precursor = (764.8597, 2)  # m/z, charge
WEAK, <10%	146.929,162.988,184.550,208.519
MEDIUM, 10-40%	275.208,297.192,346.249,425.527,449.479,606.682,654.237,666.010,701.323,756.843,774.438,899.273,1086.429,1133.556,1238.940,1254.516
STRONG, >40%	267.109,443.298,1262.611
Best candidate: HEEEETTETPAKK [0.99]
Mods: none; Molecular formula: C63H101N17O27; Bond coverage: 6 of 12; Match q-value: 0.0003; Observed mass: 1527.705 Da
Peak labels: b2 at 267.109 | y2 at 275.208 | internal PAK at 297.192 | y3 at 346.249 | y4 at 443.298 | b5 at 654.237 | y7 at 774.438 | b9 at 1086.429 | b11 at 1254.516 | y11 at 1262.611

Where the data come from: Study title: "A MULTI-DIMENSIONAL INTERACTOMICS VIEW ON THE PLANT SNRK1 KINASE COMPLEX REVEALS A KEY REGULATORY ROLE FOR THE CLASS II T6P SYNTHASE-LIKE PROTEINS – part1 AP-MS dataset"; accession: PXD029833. organism=Arabidopsis thaliana. Digestion protease: trypsin.